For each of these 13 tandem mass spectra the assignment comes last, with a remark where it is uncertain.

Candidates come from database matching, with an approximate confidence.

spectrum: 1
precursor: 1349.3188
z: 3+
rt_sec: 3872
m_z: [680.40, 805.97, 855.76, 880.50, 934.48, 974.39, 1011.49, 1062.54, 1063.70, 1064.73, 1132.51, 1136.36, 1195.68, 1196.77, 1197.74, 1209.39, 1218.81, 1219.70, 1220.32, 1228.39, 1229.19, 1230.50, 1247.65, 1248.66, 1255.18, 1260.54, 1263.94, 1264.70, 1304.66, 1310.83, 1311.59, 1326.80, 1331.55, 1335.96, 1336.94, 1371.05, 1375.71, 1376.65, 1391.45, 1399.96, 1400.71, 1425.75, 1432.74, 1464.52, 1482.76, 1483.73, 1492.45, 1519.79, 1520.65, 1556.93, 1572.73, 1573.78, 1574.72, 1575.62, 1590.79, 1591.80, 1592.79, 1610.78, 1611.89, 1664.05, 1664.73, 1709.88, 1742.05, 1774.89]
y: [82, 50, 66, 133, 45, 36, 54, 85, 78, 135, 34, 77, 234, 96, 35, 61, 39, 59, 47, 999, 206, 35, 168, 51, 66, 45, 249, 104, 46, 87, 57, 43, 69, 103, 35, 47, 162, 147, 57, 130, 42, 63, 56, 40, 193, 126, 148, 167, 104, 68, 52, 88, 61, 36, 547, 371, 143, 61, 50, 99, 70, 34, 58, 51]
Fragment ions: y3 = 680.40; y12++ = 805.97; y5 = 880.50; b6 = 934.48; y6 = 1011.49; b7 = 1062.54; y8 = 1195.68; y8 isotope = 1196.77; y21++ = 1228.39; b9 = 1247.65; b9 isotope = 1248.66; y22++ = 1263.94; b10 = 1304.66; b25++ or y9 = 1310.83; y24++ = 1335.96; b11 = 1375.71; b11 isotope = 1376.65; y26++ = 1399.96; y10 = 1425.75; b12 = 1432.74; y11 = 1482.76; y11 isotope = 1483.73; y28++ = 1492.45; b13 = 1519.79; b13 isotope = 1520.65; b14-H2O = 1572.73; b14-NH3 = 1573.78; b14-NH3 isotope = 1574.72; b14 = 1590.79; b14 isotope = 1591.80; y12 = 1610.78; y12 isotope = 1611.89; y31++ = 1664.05; y13 = 1709.88; y33++ = 1742.05; b16 = 1774.89
Likeliest peptide: (+304.21)-EEGVSQQGQGAGSAPSGSGSSWVQGDDPSMSLTQK(+304.21) as its M+1 isotope
Probability correct: 0.99
Other possibilities: none in contention
Formula: C155[13C]14H268N44[15N]4O64S
Share of listed intensity explained: 74%
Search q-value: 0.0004
Taxon: Homo sapiens

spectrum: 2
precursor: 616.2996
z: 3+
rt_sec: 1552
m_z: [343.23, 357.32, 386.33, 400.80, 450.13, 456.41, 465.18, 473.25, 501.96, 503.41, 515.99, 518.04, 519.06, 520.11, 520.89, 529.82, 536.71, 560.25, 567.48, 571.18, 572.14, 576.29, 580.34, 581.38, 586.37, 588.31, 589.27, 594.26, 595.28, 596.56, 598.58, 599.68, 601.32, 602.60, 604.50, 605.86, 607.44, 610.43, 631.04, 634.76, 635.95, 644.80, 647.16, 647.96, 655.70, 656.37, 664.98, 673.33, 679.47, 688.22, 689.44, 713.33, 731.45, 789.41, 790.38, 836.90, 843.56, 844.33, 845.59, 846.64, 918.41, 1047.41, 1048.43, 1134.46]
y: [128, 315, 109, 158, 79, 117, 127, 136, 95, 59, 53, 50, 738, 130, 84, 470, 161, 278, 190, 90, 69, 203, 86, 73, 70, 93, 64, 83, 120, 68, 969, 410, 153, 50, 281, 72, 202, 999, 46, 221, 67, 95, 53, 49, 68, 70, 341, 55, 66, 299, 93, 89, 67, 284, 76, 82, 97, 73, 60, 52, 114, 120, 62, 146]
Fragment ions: b4++ = 357.32; y3 or y7-H2O++ = 386.33; b5++ = 400.80; b6++ = 465.18; y4 = 473.25; b7++ = 529.82; b3 = 576.29; b8++ = 580.34; y5 = 601.32; precursor-H2O+++ = 610.43; y12++ = 664.98; y6 = 688.22; b4 = 713.33; b11++ = 731.45; y7 = 789.41; y7 isotope = 790.38; b13++ = 836.90; y8 = 918.41; y9 = 1047.41; y9 isotope = 1048.43; y10 = 1134.46
Likeliest peptide: (+304.21)-VN(+0.98)GHSEETSQSPNR
Probability correct: 0.95
Other possibilities: none in contention
Formula: C68[13C]7H120N22[15N]2O30
Share of listed intensity explained: 42%
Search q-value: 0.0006
Taxon: Homo sapiens

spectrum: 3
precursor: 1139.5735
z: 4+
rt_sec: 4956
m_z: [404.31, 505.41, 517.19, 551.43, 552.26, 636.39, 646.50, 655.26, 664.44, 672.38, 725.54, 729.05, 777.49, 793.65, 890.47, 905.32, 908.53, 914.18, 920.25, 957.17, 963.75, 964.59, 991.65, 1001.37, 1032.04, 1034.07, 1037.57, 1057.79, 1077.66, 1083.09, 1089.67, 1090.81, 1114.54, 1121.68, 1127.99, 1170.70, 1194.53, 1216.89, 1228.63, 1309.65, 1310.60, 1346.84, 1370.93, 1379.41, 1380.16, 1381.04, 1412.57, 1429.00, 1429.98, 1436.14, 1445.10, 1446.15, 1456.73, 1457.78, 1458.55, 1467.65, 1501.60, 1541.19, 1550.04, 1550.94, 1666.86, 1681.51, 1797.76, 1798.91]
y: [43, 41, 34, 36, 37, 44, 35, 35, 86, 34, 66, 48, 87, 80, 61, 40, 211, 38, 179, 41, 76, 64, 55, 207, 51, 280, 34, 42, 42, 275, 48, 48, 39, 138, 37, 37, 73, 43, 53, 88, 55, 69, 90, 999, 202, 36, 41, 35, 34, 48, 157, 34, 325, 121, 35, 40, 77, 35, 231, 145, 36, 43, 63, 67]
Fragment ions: b1 = 404.31; b2 = 551.43; a3 = 636.39; b3-H2O = 646.50; b3 = 664.44; b11++ = 777.49; b4 = 793.65; b5-H2O = 890.47; b5 = 908.53; y22+++ = 920.25; y24+++ or y15++ = 1001.37; b8 = 1194.53; b9 = 1309.65; b9 isotope = 1310.60; y22-NH3++ = 1370.93; y22++ = 1379.41; y23++ = 1445.10; b10 = 1456.73; b10 isotope = 1457.78; y25++ = 1550.04; b12 = 1666.86; b13 = 1797.76; b13 isotope = 1798.91
Likeliest peptide: (+304.21)-VFLEDTGQDFPLMPNEESSLPAVEK(+304.21)EQASTEHQSR as its M+1 isotope
Probability correct: 0.85
Other possibilities: none in contention
Formula: C185[13C]14H311N47[15N]4O68S
Share of listed intensity explained: 56%
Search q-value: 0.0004
Taxon: Homo sapiens

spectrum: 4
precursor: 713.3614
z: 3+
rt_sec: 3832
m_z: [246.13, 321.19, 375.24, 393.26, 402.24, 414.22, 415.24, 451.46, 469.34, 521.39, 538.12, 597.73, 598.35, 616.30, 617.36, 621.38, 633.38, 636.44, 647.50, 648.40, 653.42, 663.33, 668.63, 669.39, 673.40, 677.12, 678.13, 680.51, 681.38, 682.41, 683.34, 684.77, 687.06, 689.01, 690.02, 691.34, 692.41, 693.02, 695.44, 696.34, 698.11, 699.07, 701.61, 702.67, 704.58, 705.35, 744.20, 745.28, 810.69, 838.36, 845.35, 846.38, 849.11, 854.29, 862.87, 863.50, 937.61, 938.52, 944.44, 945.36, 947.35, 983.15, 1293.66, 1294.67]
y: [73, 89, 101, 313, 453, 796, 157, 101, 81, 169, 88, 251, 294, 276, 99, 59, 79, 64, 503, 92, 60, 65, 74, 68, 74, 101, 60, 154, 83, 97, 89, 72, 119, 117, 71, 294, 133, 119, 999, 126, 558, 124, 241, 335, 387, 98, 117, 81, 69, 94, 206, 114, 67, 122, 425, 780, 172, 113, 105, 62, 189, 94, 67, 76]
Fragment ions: y2 = 246.13; y4 = 414.22; y4 isotope = 415.24; b6++ = 469.34; b8++ = 597.73; y6 = 616.30; y6 isotope = 617.36; b9++ = 647.50; a4 = 663.33; b4-H2O = 673.40; b10-H2O++ = 689.01; b4 = 691.34; b4 isotope = 692.41; b10++ = 698.11; y7 = 744.20; b5 = 838.36; y8 = 845.35; y8 isotope = 846.38; b13++ = 862.87; b6 = 937.61; b6 isotope = 938.52; y9 = 944.44; y9 isotope = 945.36; b15++ = 947.35; b9 = 1293.66
Likeliest peptide: (+304.21)-DDGVFVQEVTQN(+0.98)SPAAR
Probability correct: 0.95
Other possibilities: none in contention
Formula: C85[13C]7H145N23[15N]2O33
Share of listed intensity explained: 44%
Taxon: Homo sapiens

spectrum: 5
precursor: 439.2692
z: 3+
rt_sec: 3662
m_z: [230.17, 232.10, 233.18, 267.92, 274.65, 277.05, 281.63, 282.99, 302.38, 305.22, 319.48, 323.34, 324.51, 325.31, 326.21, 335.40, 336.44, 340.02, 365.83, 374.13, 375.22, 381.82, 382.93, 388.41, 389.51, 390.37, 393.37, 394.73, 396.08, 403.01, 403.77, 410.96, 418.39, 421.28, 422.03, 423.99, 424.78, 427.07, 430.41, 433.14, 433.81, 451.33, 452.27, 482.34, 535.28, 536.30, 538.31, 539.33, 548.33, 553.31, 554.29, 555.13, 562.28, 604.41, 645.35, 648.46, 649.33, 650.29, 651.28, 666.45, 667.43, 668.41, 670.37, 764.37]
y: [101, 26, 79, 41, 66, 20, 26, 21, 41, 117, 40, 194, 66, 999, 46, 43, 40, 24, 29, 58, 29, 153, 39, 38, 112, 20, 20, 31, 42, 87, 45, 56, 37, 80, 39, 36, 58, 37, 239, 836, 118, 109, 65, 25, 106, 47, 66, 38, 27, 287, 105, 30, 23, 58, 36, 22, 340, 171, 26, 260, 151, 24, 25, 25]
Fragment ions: b4++ = 325.31; b5++ = 389.51; a2 = 421.28; y5++ = 433.81; y1 = 451.33; y2 = 538.31; b3 = 562.28; b4 = 649.33; b4 isotope = 650.29; y3 = 666.45
Likeliest peptide: (+304.21)-GSISQSK(+304.21) as its M+1 isotope
Probability correct: 0.95
Other possibilities: none in contention
Formula: C44[13C]14H101N11[15N]4O18
Share of listed intensity explained: 36%
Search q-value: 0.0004
Taxon: Homo sapiens

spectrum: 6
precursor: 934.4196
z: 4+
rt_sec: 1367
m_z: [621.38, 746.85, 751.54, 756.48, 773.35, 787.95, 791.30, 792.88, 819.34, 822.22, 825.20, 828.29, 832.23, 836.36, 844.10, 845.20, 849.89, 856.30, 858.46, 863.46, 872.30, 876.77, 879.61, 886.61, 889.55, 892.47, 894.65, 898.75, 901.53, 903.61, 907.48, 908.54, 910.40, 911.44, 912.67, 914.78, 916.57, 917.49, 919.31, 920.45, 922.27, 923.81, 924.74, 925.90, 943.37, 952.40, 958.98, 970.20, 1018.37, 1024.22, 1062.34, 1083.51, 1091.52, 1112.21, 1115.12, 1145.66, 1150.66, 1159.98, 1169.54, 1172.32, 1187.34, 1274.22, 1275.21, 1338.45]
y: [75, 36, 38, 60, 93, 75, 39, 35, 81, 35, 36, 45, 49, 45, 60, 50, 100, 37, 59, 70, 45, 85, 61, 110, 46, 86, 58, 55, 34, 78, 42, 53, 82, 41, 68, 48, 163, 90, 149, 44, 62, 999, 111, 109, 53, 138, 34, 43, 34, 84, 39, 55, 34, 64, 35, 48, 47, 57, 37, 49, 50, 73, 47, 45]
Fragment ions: y6 = 621.38; b5 = 751.54; b23+++ = 849.89; b24+++ = 892.47; b7-H2O = 907.48; b9 = 1145.66
Likeliest peptide: (+304.21)-SSSGQSSGYTQHGSGSGHSSSYEQHGSRSGQSSR as its M+2 isotope
Probability correct: 0.60
Other possibilities: none in contention

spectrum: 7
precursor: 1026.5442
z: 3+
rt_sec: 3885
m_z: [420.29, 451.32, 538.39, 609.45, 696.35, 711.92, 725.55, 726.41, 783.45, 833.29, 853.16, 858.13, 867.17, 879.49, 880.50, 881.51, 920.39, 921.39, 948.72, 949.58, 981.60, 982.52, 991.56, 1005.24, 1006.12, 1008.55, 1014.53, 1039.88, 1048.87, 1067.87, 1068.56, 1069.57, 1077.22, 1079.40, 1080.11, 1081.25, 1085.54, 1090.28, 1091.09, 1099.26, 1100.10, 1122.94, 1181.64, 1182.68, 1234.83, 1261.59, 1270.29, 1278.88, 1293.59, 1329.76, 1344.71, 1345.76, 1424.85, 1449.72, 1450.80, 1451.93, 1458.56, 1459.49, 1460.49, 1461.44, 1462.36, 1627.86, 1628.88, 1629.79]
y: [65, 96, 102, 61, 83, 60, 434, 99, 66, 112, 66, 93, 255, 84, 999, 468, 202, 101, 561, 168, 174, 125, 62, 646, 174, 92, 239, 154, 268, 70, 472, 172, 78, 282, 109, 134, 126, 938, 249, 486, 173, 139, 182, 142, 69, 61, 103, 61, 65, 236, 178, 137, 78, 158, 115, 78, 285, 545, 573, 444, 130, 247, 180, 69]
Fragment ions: b1 = 420.29; y1 = 451.32; y2 = 538.39; y3 = 609.45; y4 = 696.35; b7++ = 725.55; y5 = 783.45; b4 = 833.29; y18+++ = 853.16; b10-H2O++ = 858.13; b10++ = 867.17; y6 = 880.50; y6 isotope = 881.51; b5 = 920.39; b5 isotope = 921.39; b11++ = 948.72; y7 = 981.60; y7 isotope = 982.52; b12++ = 1005.24; b13++ = 1048.87; y8 = 1068.56; y8 isotope = 1069.57; y15++ = 1079.40; b14-H2O++ = 1090.28; b14++ = 1099.26; y16++ = 1122.94; y9 = 1181.64; y9 isotope = 1182.68; b17++ = 1234.83; b18++ = 1270.29; y18++ = 1278.88; y10 = 1344.71; y10 isotope = 1345.76; b7 = 1449.72; b7 isotope = 1450.80; y13 = 1627.86; y13 isotope = 1628.88
Likeliest peptide: (+304.21)-DTC(+45.99)YSPK(+304.21)PSVYLSTPSSASK(+304.21) as its M+1 isotope
Probability correct: 0.99
Other possibilities: none in contention
Formula: C117[13C]21H221N25[15N]6O42S2
Share of listed intensity explained: 66%
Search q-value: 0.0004
Taxon: Homo sapiens

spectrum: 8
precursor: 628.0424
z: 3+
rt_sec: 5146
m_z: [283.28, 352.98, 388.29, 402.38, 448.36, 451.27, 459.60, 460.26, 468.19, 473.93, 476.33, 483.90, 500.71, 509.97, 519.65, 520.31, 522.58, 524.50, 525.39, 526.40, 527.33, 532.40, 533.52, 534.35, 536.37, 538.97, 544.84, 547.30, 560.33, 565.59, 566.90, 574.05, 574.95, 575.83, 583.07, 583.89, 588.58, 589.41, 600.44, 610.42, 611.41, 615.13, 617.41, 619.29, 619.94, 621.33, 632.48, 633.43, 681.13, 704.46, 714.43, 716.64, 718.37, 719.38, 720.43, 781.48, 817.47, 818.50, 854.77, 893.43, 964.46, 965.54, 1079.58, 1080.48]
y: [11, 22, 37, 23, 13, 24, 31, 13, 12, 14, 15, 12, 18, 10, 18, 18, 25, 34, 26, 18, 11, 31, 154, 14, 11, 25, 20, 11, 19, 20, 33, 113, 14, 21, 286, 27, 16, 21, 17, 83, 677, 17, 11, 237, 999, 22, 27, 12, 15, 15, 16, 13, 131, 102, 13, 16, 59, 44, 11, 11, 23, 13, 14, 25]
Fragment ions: b5++ = 402.38; b7++ = 533.52; b8-H2O++ = 574.05; b8++ = 583.07; y5 = 619.29; b9++ = 632.48; y6 = 718.37; y7 = 817.47; y8 = 964.46; y8 isotope = 965.54
Likeliest peptide: K(+304.21)SLAVDFVVPSLFR
Probability correct: 0.95
Other possibilities: none in contention
Formula: C83[13C]7H145N19[15N]2O22
Share of listed intensity explained: 28%
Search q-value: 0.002
Taxon: Homo sapiens

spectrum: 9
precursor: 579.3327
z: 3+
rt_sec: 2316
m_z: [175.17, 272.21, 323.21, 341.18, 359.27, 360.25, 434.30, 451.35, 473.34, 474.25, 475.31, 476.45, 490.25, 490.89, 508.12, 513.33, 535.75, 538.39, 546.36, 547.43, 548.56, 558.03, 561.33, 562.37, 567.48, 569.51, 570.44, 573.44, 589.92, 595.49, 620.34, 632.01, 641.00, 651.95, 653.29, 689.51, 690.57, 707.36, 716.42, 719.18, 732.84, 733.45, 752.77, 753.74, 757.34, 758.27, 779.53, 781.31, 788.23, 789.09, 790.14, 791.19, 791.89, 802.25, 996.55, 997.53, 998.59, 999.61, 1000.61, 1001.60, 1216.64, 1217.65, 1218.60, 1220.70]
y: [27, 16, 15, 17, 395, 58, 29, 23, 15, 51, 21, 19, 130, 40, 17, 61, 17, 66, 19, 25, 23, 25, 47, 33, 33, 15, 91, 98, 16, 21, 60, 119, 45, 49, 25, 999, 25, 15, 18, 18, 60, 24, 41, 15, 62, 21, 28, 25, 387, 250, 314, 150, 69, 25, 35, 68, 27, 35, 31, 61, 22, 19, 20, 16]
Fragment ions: y1 = 175.17; y3 = 359.27; y3 isotope = 360.25; b1 = 434.30; y4 = 474.25; y4 isotope = 475.31; b3++ = 490.25; b2 = 547.43; b5++ = 567.48; precursor-H2O+++ = 573.44; y8++ = 595.49; b6++ = 632.01; y9++ = 651.95; b7++ = 689.51; b8++ = 732.84; y7 = 757.34; y7 isotope = 758.27
Likeliest peptide: (+304.21)-ELK(+304.21)PGEN(+0.98)SPR
Probability correct: 0.99
Other possibilities: none in contention
Formula: C63[13C]14H128N16[15N]4O24
Share of listed intensity explained: 47%
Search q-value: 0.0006
Taxon: Homo sapiens

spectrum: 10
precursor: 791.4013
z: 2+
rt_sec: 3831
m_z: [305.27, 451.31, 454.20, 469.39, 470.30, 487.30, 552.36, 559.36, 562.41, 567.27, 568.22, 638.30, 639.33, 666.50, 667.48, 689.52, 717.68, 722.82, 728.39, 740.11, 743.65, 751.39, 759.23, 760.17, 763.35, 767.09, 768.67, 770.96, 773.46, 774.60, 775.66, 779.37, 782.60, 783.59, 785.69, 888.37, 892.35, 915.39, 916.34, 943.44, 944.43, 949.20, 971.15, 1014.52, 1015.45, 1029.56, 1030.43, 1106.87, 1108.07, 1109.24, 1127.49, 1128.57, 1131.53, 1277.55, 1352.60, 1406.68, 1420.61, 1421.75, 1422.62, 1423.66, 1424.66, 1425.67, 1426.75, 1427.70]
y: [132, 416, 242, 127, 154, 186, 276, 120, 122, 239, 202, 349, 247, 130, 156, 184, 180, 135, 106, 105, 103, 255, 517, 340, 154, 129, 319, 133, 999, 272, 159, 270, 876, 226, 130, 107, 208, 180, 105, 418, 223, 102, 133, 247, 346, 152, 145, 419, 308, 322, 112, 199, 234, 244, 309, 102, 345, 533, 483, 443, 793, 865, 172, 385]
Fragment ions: y1 = 451.31; b1 = 454.20; y2 = 552.36; b2 = 567.27; b3 = 638.30; y3 = 666.50; b5 = 915.39; b5 isotope = 916.34; y5 = 943.44; y5 isotope = 944.43; y6 = 1014.52; b6 = 1029.56; y7 = 1127.49
Likeliest peptide: (+304.21)-C(+45.99)IAC(+45.99)QNTK(+304.21) as its M+1 isotope
Probability correct: 0.98
Other possibilities: none in contention
Formula: C52[13C]14H115N13[15N]4O18S4
Share of listed intensity explained: 18%
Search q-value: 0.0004
Taxon: Homo sapiens

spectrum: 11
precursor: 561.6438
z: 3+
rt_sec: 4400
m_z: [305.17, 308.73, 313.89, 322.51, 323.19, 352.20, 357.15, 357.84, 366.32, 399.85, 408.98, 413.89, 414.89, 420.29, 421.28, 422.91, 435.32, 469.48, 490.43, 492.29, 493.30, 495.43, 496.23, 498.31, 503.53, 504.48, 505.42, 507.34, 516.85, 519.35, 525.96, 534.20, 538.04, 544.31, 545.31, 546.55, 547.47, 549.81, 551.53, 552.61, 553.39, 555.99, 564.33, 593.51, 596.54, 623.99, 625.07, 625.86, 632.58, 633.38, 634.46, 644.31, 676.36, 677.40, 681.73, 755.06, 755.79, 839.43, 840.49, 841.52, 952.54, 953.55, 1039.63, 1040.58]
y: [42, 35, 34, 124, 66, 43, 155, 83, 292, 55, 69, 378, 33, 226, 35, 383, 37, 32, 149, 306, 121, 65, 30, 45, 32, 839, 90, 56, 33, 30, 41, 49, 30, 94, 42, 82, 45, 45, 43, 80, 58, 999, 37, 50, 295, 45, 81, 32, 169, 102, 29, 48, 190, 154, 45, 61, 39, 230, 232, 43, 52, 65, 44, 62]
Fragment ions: y2-NH3 = 305.17; b4++ = 366.32; b1 or y7++ = 420.29; b5++ = 422.91; y3 = 435.32; y4 = 492.29; y4 isotope = 493.30; b6++ = 504.48; b2 = 507.34; precursor-H2O+++ = 555.99; b8++ = 596.54; b9++ = 625.07; y11++ = 632.58; b3 = 644.31; y6 = 676.36; b11++ = 755.06; y7 = 839.43; y8 = 952.54; y9 = 1039.63
Likeliest peptide: (+304.21)-N(+0.98)SHSLYLAGIFR
Probability correct: 0.98
Other possibilities: none in contention
Formula: C71[13C]7H120N18[15N]2O21
Share of listed intensity explained: 59%
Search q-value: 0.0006
Taxon: Homo sapiens

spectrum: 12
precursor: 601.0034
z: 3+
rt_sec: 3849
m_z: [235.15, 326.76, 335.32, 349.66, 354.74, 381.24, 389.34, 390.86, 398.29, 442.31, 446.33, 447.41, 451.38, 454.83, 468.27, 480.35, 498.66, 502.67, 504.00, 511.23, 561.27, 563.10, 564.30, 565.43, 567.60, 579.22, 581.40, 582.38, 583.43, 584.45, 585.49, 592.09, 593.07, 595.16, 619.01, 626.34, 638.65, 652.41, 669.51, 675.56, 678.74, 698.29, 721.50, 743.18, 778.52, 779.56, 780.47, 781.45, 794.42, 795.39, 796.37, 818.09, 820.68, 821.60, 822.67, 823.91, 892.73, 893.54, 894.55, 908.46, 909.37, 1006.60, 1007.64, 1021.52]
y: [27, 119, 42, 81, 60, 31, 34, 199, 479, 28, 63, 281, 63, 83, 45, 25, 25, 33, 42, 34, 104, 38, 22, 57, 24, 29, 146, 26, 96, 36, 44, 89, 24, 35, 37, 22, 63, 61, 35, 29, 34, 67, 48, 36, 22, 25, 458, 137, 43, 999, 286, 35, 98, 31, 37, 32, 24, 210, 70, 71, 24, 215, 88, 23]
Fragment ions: b3++ = 326.76; y6++ = 349.66; b4++ = 390.86; y7++ = 398.29; b5++ = 447.41; y8++ = 454.83; b1 = 468.27; y5 = 561.27; b2 = 581.40; b2 isotope = 582.38; b3 = 652.41; y6 = 698.29; b4 = 780.47; b4 isotope = 781.45; y7 = 795.39; y7 isotope = 796.37; b5 = 893.54; b5 isotope = 894.55; y8 = 908.46; y8 isotope = 909.37; b6 = 1006.60; b6 isotope = 1007.64; y9 = 1021.52
Likeliest peptide: (+304.21)-YIAQLLPHN(+0.98)EAAR
Probability correct: 0.99
Other possibilities: none in contention
Formula: C75[13C]7H130N20[15N]2O23
Share of listed intensity explained: 72%
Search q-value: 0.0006
Taxon: Homo sapiens

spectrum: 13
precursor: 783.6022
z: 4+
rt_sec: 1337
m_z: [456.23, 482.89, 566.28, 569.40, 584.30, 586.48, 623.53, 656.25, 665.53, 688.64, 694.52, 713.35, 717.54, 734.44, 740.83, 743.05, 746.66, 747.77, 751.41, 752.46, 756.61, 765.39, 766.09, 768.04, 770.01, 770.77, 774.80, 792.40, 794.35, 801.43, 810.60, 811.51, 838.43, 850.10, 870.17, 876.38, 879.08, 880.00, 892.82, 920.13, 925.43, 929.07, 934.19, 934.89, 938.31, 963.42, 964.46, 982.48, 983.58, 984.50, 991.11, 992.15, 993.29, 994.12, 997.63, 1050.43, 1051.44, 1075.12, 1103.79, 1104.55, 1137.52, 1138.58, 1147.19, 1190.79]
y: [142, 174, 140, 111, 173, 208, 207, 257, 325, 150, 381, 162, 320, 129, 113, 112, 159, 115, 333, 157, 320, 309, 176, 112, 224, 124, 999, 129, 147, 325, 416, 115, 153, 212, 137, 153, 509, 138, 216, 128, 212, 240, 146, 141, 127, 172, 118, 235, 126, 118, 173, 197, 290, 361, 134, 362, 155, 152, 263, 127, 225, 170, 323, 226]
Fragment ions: y4 = 456.23; b3 = 566.28; y10++ = 569.40; y5 = 584.30; b18+++ = 665.53; b19+++ = 694.52; y6 = 713.35; b5 = 751.41; b5 isotope = 752.46; b12++ = 756.61; y22+++ = 765.39; y16++ = 810.60; b6 = 838.43; y7 = 876.38; y17++ = 879.08; b7 = 925.43; b17++ = 929.07; y8 = 963.42; b8 = 982.48; b8 isotope = 983.58; b18++ = 997.63; y9 = 1050.43; y9 isotope = 1051.44; y20++ = 1075.12; y10 = 1137.52; y10 isotope = 1138.58; y22++ = 1147.19; y23++ = 1190.79
Likeliest peptide: (+304.21)-SSSGQSSGYTQHGSGSGHSSSYEQHGSR as its M+1 isotope
Probability correct: 0.99
Other possibilities: none in contention
Formula: C119[13C]7H189N41[15N]2O51
Share of listed intensity explained: 48%
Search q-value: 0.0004
Taxon: Homo sapiens

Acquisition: Species sampled: Homo sapiens. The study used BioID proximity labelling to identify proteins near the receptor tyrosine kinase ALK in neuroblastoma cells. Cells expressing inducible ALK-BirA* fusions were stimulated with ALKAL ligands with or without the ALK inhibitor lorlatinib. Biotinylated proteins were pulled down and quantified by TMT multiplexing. Recorded for this sample: strain: neuroblastoma cell line expressing inducible ALK-BirA*; material: cells; extract: streptavidin pull-down of biotinylated proteins. Digested with trypsin. Recorded with CID fragmentation (instrument: Orbitrap Fusion Lumos). Fragment m/z values are accurate only to about 0.5.